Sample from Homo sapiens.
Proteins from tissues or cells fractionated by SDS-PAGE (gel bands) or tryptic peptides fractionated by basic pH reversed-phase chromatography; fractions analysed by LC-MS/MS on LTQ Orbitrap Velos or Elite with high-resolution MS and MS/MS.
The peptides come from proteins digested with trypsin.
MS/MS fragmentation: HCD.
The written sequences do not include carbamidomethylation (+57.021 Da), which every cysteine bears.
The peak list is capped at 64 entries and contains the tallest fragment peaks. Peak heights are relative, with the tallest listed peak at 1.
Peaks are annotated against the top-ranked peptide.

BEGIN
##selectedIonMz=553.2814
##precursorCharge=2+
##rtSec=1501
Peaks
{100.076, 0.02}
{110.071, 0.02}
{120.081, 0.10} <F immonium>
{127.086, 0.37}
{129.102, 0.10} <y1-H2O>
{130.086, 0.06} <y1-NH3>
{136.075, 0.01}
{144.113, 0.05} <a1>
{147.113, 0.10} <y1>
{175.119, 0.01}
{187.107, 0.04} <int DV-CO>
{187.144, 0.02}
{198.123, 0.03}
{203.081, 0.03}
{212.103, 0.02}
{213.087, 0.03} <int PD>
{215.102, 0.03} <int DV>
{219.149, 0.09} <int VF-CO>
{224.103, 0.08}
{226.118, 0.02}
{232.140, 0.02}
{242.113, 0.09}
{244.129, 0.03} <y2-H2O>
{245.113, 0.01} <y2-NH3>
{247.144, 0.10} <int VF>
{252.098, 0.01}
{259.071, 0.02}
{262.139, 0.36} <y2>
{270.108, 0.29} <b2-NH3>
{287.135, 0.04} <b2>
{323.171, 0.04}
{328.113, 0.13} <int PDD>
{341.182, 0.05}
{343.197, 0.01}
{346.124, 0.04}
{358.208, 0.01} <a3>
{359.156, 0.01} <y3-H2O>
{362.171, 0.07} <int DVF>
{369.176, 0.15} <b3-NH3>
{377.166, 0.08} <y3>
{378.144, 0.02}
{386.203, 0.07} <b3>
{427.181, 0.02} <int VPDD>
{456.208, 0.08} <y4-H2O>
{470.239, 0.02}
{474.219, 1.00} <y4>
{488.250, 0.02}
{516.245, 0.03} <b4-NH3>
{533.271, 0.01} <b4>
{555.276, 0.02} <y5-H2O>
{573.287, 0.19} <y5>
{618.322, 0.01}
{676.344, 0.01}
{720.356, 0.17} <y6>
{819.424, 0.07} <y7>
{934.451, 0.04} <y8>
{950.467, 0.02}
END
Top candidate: [Carbamyl]-KDVFVPDDK, probability 0.99
Modifications: carbamylation on the N-terminus
Formula: C49H76N12O17
Protein: Myosin-7 (MYH7, P12883)
Position in protein: 35-43
Species: Homo sapiens
Residues whose order the peaks leave open: none